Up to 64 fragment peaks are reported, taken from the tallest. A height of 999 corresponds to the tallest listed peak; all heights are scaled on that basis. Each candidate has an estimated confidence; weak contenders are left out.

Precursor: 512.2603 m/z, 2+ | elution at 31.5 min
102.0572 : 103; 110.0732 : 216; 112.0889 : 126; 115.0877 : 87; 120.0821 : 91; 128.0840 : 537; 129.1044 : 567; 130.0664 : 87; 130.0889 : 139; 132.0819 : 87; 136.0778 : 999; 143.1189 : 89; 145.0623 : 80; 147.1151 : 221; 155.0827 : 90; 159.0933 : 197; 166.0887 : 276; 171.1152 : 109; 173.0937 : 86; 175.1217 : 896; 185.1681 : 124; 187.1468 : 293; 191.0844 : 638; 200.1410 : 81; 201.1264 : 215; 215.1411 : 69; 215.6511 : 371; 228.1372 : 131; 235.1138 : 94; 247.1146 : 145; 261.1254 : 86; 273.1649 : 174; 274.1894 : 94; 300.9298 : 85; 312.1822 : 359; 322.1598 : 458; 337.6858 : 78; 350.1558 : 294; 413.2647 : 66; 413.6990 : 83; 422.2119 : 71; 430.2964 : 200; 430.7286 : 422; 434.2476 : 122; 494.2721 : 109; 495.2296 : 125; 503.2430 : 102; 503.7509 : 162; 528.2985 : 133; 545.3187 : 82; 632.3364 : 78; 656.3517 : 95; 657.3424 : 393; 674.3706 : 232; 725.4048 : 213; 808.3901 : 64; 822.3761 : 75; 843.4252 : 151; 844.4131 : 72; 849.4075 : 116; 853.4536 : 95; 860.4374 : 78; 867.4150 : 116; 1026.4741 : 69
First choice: YWEDVRR (confidence 99%)
Chemical formula: C46H66N14O13; Calculated mass: 1022.4934 Da; Explained intensity: 45%; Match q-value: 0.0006; Precursor neutral mass: 1022.506 Da; Stretches of unproven order: V5-R6
Annotated peaks: 102.0572: Imm-E | 112.0889: Imm-R-NH3 | 136.0778: Imm-Y | 159.0933: Imm-W | 175.1217: y1 | 273.1649: y4++ | 322.1598: a2 | 337.6858: y5++ | 350.1558: b2 | 413.2647: y3-NH3 | 422.2119: y6-NH3++ | 430.2964: y3 | 430.7286: y6++ | 503.7509: precursor-NH3++ | 528.2985: y4-NH3 | 545.3187: y4 | 656.3517: y5-H2O | 657.3424: y5-NH3 | 674.3706: y5 | 843.4252: y6-NH3 | 849.4075: b6 | 860.4374: y6

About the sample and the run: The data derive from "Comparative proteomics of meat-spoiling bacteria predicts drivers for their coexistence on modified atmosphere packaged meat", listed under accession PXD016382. The sample: material: bacterial cells; medium: meat simulation medium; time: exponential growth phase. The proteins were cleaved with trypsin. These are HCD spectra acquired on Q Exactive HF-X.